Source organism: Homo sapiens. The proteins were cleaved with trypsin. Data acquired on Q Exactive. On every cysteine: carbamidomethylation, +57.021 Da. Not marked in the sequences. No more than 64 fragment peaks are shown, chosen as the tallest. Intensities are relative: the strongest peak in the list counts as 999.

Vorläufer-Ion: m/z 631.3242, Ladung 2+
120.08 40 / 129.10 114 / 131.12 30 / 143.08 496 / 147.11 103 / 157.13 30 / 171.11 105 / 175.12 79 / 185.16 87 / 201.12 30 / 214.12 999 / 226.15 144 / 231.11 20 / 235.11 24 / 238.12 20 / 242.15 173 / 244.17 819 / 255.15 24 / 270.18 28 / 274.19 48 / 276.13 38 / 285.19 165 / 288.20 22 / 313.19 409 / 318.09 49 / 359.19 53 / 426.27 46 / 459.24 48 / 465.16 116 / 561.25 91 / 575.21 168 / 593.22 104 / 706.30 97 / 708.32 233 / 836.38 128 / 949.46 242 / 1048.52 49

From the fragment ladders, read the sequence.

The precursor has m/z 631.3242 and charge 2+, which gives a neutral mass of 1260.634 Da.

y series, reading in from the C-terminus, initial value water plus a proton (19.018):
y1 147.11: +128.09 = K
y2 244.17: +97.06 = P
y3 359.19: +115.02 = D
y5 561.25: +202.06 = a gap, perhaps A + M, or D + S
y6 708.32: +147.07 = F
y7 836.38: +128.06 = Q
y8 949.46: +113.08 = L/I
y9 1048.52: +99.06 = V
Intact peptide (MH+) less the final y ion: 213.12 = a gap, perhaps G + R, or N + V

Take a proton (1.007) as the start and read the b series from the N-terminus:
b ion 143.08: +142.07 = tentatively A + A
b ion 214.12: +71.04 = A
b ion 313.19: +99.07 = V
b ion 426.27: +113.08 = L/I

From these steps alone: [142.07]AVLQF[202.06]DPK. L = Leu or Ile.

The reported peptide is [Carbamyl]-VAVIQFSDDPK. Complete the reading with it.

The gap of 142.07 is [Carbamyl]-V, calculated 142.074.
The gap of 202.06 is SD, calculated 202.059.
Whole peptide: calculated 1260.635 Da, measured 1260.634.

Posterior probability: 90%
Annotated peaks:
- 120.08: F immonium
- 129.10: y1-H2O
- 143.08: b1
- 147.11: y1
- 171.11: internal AV
- 214.12: b2
- 226.15: y2-H2O
- 235.11: internal FS
- 242.15: internal IQ
- 244.17: y2
- 276.13: internal QF
- 285.19: a3
- 313.19: b3
- 318.09: internal SDD
- 359.19: y3
- 426.27: b4
- 465.16: internal FSDD
- 561.25: y5
- 708.32: y6
- 836.38: y7
- 949.46: y8
- 1048.52: y9